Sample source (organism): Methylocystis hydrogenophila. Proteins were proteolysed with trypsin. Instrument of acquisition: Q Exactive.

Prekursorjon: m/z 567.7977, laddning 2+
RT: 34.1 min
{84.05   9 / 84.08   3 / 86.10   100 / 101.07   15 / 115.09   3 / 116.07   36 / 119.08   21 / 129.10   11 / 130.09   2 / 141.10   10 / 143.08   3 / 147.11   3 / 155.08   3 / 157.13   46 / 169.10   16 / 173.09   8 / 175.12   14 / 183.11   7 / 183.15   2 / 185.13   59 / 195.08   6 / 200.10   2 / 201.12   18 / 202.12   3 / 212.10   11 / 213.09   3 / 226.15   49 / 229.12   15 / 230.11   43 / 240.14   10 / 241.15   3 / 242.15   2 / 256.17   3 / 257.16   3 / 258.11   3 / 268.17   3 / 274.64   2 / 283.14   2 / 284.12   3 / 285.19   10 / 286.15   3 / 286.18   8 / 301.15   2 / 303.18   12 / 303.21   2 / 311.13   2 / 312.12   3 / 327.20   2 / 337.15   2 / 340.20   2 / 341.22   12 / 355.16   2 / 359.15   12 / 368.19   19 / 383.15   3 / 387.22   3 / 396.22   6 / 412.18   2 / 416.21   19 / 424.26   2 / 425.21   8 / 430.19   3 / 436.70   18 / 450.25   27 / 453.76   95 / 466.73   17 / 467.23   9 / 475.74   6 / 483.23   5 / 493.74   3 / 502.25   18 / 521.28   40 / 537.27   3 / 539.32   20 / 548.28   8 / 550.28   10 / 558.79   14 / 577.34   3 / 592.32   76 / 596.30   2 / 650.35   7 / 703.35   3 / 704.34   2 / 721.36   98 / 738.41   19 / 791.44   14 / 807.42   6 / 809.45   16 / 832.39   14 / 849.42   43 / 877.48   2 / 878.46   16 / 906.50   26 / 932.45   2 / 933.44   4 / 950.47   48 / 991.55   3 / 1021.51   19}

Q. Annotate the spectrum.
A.
84.05  imm E-18
86.10  imm L/I
101.07  imm Q
115.09  int AA-28
143.08  int AA
155.08  int AT-18
157.13  a2
173.09  int AT
175.12  y1
185.13  b2
202.12  int TQ-28
212.10  int TQ-18
230.11  int TQ
258.11  int QE
268.17  b3-18
283.14  int ATQ-18
286.15  y2-17
286.18  b3
301.15  int ATQ
303.18  y2
359.15  int TQE
396.22  b4-18
416.21  y7-18^2
425.21  y7^2
430.19  int ATQE
450.25  y3
466.73  y8-18^2
467.23  y8-17^2
475.74  y8^2
502.25  y9-18^2
521.28  y4
558.79  precursor-18^2
592.32  y5
596.30  b6-18
703.35  y6-18
721.36  y6
832.39  y7-17
849.42  y7
932.45  y8-18
933.44  y8-17
950.47  y8
1021.51  y9

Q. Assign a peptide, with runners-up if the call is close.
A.
1) LATQEAAFQR | very strong

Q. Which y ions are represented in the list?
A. y1, y2, y3, y4, y5, y6, y7, y8 and y9.